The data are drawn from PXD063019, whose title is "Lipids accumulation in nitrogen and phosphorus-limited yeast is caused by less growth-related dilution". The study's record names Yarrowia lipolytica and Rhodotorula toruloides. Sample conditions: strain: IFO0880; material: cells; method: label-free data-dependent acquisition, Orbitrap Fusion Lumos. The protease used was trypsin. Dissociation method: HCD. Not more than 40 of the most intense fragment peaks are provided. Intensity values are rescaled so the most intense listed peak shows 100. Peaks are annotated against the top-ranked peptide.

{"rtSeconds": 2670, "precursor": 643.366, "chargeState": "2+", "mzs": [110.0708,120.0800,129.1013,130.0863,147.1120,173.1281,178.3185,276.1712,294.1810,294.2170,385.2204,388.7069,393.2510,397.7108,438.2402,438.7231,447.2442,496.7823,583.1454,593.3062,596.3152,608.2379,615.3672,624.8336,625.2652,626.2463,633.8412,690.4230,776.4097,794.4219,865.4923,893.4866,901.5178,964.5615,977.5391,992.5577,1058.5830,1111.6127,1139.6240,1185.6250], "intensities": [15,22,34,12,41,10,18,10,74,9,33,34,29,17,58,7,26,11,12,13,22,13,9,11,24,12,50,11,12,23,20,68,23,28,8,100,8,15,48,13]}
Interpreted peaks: y1 (147.11) | y2 (294.18) | y3 (393.25) | y6 (690.42) | y8 (901.52) | b3 (385.22) | b5 (596.32) | b7 (794.42) | b7++ (397.71) | b8 (893.49) | b8++ (447.24) | b9 (992.56) | b9++ (496.78) | b10 (1139.62) | y1-H2O (129.10) | y1-NH3 (130.09) | y2-H2O (276.17) | b7-H2O (776.41) | b7-H2O++ (388.71) | b8-H2O++ (438.24) | a8 (865.49) | a9 (964.56) | F immonium (120.08)
Peptide candidates:
1. LRDPNPTVVFK (confident, 99%)
Calculated monoisotopic mass: 1284.7190 Da | Share of listed intensity explained: 75% | Bond coverage: 6 of 10 | Observed mass: 1284.717 Da | Residues whose order the peaks leave open: L1-D3, P4-N5, P6-T7